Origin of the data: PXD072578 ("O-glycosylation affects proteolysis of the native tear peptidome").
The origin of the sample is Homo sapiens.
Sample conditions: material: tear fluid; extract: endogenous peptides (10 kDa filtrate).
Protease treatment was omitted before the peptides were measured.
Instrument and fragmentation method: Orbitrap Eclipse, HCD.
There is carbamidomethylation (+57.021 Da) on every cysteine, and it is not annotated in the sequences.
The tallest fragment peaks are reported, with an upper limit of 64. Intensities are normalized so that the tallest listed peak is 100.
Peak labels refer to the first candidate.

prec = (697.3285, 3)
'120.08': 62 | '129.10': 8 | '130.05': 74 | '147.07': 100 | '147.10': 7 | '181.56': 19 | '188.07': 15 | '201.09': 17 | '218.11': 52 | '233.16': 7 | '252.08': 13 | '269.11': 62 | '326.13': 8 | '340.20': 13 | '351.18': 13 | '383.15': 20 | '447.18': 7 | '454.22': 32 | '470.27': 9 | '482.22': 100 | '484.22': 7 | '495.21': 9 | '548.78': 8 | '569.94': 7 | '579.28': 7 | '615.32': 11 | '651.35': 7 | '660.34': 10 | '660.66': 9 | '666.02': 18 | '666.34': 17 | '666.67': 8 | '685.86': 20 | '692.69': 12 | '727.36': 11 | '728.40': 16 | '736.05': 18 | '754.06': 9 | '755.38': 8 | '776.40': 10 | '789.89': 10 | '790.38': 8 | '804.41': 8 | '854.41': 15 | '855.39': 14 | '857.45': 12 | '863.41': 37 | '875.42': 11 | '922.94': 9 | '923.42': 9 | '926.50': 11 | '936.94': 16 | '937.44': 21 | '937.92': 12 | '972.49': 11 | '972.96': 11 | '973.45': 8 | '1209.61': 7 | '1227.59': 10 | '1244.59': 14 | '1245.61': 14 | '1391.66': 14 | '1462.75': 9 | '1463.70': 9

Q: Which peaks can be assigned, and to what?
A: 120.08 (imm(F)), 130.05 (y1-17), 147.07 (y1), 201.09 (y2-17), 218.11 (y2), 269.11 (b2), 326.13 (b3), 340.20 (int. PGGK), 351.18 (int. HGGV), 383.15 (b4), 454.22 (a5), 482.22 (b5), 548.78 (b11^2), 579.28 (b6), 755.38 (b15^2), 789.89 (b16-18^2), 790.38 (b16-17^2), 854.41 (y16^2), 863.41 (b17^2), 936.94 (b18^2), 937.44 (b18^2 iso1), 1209.61 (b12)

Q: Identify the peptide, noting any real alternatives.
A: MHGGVPGGKQFIENGSEFAQ
P(correct): 99%